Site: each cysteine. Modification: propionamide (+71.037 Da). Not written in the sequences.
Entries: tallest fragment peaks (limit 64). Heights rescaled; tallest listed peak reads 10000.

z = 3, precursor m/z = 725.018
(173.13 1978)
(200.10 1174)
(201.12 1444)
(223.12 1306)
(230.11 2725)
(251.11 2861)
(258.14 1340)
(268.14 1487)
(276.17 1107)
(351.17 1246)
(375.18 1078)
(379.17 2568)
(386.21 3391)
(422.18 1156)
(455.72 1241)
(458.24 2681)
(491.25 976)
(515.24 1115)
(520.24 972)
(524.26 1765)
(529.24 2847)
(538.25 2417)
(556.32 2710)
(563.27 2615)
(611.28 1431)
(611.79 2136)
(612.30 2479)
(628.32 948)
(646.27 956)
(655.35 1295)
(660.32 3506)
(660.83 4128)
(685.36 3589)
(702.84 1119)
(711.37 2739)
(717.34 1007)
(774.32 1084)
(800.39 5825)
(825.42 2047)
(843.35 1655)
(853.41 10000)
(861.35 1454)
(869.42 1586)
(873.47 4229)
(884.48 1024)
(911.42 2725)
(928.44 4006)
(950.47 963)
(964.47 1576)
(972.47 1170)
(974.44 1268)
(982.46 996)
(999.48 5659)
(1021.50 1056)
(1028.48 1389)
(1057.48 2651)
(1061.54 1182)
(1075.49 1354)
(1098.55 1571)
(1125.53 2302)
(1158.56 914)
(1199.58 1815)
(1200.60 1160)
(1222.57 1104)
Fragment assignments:
* 173.13 = internal-SI-CO
* 200.10 = internal-AQ
* 201.12 = internal-SI
* 230.11 = y2
* 386.21 = y3
* 422.18 = b8-H2O^2
* 455.72 = y8-H2O^2
* 491.25 = y9-H2O^2
* 529.24 = b10-H2O^2
* 538.25 = b10^2
* 556.32 = y5
* 646.27 = b6
* 685.36 = y6
* 774.32 = b7
* 800.39 = y7
* 843.35 = b8-H2O
* 861.35 = b8
* 911.42 = y8-NH3
* 928.44 = y8
* 972.47 = b18^2
* 974.44 = b9
* 982.46 = y9-NH3
* 999.48 = y9
* 1057.48 = b10-H2O
* 1075.49 = b10
* 1098.55 = y10
* 1199.58 = y11
Putative IDs:
* DDKGTEQSITVAQDEGIRPN | 0.99
Modifications: none | Molecular formula: C88H145N27O37 | Monoisotopic mass: 2172.0295 Da | Cleavages seen: 12 of 19 | Source protein: Acetyl-CoA acyltransferase 1 (ACAA1, Q3ZC41) | Species: Bos taurus | Precursor neutral mass: 2172.032 Da | Termini: one end was not made by the enzyme

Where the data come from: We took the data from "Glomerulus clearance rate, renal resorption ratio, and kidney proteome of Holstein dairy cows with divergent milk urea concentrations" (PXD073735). This one is from Bos taurus. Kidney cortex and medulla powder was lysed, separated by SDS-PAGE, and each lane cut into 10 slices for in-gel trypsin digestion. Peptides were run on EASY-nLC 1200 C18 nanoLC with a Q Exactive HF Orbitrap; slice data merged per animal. Sample details: strain: German Holstein; material: kidney cortex and medulla; medium: total mixed ration, 15% crude protein. The proteins were cleaved with trypsin. Data were collected on Q Exactive HF.